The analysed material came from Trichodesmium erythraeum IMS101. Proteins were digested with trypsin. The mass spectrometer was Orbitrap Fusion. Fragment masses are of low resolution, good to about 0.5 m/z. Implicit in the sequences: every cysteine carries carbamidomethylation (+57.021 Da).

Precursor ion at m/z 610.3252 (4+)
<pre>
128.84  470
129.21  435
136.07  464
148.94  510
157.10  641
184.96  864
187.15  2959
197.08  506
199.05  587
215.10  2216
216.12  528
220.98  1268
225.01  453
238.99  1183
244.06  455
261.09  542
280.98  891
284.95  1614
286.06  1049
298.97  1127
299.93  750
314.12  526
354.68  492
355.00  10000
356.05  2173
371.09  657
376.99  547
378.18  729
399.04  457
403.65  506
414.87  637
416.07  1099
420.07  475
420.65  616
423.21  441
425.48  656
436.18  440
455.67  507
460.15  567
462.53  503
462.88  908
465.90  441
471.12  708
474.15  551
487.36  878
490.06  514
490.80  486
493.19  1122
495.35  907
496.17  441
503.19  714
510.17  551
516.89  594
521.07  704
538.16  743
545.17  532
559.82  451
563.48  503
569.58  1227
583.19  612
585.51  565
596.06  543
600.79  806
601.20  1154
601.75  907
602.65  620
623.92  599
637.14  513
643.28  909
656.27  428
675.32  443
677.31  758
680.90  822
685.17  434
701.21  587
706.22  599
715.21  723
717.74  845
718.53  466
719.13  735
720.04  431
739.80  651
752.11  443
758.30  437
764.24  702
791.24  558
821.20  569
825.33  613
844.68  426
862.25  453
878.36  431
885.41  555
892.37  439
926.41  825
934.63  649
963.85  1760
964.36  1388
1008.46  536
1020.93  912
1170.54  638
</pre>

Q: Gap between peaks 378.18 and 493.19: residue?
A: The spacing of 115.01 matches aspartate (D), whose residue mass is 115.03.

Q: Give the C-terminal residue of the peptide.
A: Lysine (K).

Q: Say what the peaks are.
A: 187.15 is a2+, 215.10 is b2+, 963.85 is y19++, 493.19 is y5+, 1020.93 is y20++, 643.28 is y19+++, 717.74 is y14++, 926.41 is y18-H2O++, 378.18 is y4+, 136.07 is imm. Y

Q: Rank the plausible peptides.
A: TIAIIGYGSQGHAHALNLKDSGSK
Estimated probability: 99%